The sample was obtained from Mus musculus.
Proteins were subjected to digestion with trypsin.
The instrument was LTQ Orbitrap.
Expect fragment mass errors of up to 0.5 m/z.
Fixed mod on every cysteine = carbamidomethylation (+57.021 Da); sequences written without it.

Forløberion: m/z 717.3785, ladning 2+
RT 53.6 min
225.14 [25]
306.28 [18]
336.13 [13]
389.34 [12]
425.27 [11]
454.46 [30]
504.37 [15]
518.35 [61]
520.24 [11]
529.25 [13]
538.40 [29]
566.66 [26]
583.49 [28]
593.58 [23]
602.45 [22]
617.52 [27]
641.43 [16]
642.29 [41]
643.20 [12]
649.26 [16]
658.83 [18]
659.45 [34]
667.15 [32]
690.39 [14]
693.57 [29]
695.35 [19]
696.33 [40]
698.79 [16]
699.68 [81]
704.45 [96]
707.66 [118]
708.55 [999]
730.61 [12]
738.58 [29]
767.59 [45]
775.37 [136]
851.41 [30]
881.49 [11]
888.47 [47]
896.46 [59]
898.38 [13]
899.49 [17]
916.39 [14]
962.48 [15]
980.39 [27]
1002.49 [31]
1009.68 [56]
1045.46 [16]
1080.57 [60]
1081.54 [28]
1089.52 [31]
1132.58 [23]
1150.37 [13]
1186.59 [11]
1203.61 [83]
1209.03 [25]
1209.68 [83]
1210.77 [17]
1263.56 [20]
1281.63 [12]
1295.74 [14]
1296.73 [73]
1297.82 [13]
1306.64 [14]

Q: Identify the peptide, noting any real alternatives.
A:
1. HSEALEALETSIK[Label:13C(6)]	secure, 99%

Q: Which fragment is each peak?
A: {"225.14": "b2", "454.46": "y4", "538.40": "b5", "583.49": "y5", "667.15": "b6", "696.33": "y6", "708.55": "precursor-H2O(2+)", "738.58": "b7", "767.59": "y7", "851.41": "b8", "896.46": "y8", "980.39": "b9", "1009.68": "y9", "1080.57": "y10", "1209.68": "y11", "1210.77": "y11 iso1", "1296.73": "y12", "1297.82": "y12 iso1"}